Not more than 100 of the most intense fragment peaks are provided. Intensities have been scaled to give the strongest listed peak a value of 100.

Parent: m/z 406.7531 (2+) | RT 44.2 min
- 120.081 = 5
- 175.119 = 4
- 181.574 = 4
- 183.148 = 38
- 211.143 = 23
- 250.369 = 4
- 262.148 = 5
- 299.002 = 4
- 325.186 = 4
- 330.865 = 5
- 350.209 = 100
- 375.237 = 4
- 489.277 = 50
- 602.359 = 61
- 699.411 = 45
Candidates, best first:
#1 IPINVTR, probability 80%
#2 LPLSNLR, probability 15%
More than one peptide fits the precursor and some of the fragments.
Assignments, assuming the first: 175.119 = y1 +R, 375.237 = y3 +VT, 489.277 = y4 +N, 602.359 = y5 +I, 699.411 = y6 +P, 350.209 = y6++, 211.143 = b2 +IP, 183.148 = a2, 325.186 = internal-PIN

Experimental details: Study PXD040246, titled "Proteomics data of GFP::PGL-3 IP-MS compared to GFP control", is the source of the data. Sample: Caenorhabditis elegans. Conditions of this sample: material: embryos; treatment: heat stress (26 °C); extract: GFP-Trap immunoprecipitation. Digestion: trypsin. The fragmentation method was HCD, and the measurements were made on Orbitrap Exploris 480.